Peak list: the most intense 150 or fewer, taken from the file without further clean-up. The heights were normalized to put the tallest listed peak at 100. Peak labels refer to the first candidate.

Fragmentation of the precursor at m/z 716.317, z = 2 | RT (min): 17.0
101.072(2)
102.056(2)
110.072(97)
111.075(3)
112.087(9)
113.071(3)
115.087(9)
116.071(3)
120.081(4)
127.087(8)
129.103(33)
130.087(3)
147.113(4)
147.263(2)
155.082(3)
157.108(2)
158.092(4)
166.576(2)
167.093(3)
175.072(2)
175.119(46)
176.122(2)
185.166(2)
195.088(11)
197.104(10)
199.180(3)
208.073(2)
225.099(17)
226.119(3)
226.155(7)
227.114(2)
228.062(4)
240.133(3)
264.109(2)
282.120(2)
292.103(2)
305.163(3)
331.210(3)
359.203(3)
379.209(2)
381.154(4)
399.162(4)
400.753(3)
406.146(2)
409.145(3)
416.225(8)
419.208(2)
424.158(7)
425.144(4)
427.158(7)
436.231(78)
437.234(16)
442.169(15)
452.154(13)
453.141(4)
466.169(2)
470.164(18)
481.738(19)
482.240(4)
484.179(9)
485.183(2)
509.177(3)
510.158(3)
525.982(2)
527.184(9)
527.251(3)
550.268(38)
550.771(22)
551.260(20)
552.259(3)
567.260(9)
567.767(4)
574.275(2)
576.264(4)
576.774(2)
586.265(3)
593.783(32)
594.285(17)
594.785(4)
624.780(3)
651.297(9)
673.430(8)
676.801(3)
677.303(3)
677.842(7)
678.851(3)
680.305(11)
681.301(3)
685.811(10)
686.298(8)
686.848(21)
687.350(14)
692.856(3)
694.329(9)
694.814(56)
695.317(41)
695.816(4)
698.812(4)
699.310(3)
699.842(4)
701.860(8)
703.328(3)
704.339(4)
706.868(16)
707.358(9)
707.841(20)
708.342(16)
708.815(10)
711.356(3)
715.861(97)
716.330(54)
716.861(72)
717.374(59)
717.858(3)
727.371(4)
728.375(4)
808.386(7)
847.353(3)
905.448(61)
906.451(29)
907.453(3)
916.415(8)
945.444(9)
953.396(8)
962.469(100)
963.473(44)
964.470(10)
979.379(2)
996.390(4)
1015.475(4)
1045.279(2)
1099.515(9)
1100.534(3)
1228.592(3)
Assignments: 175.119 = y1 +R, 379.209 = y3 +GF, 436.231 = y4 +G, 551.260 = y5 +D, 680.305 = y6 +E, 905.448 = y8 +PK, 962.469 = y9 +G, 481.738 = y9 2+, 550.268 = y10 2+ +H, 593.783 = y11 2+ +S, 651.297 = y12 2+ +D, 470.164 = b4, 527.184 = b5 +G, 157.108 = y1-H2O, 158.092 = y1-NH3, 305.163 = y2-NH3, 419.208 = y4-NH3, 945.444 = y9-NH3, 228.062 = b2-H2O, 452.154 = b4-H2O, 509.177 = b5-H2O, 979.379 = b9-NH3, 442.169 = a4, 127.087 = GP-CO internal, 155.082 = GP internal, 167.093 = HG-CO internal, 195.088 = HG internal, 197.104 = SH-CO internal, 225.099 = SH internal, 226.155 = PK internal, 264.109 = SHG-H2O internal, 282.120 = SHG internal, 102.056 = imm. E, 110.072 = imm. H, 112.087 = imm. R-NH3, 120.081 = imm. F, 111.075 = imm. H isotope, 176.122 = y1 isotope, 437.234 = y4 isotope, 482.240 = y9 2+ isotope, 550.771 = y10 2+ isotope, 552.259 = y5 isotope, 594.285 = y11 2+ isotope, 594.785 = y11 2+ 2nd isotope, 906.451 = y8 isotope, 907.453 = y8 2nd isotope, 963.473 = y9 isotope, 964.470 = y9 2nd isotope
Interpretation: [Carbamyl]-SDSHGPKEDGGFR [99%]
PTMs: carbamylation on the N-terminus; Formula: C58H86N20O23; Monoisotopic mass: 1430.6175 Da; Explained intensity: 50%; Bonds covered: 10 of 12; Precursor neutral mass: 1430.619 Da; Order not shown by the fragments: P6-K7, G11-F12

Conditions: The sample material stems from Homo sapiens. Experimental condition: material: lung tissue; clinical group: lung squamous cell carcinoma tumor; method: label-free LC-MS/MS, Q Exactive, basic reversed-phase fractionation; fraction: bRPLC fraction 12. Protein digestion was performed with trypsin. Fragment ions were generated by HCD.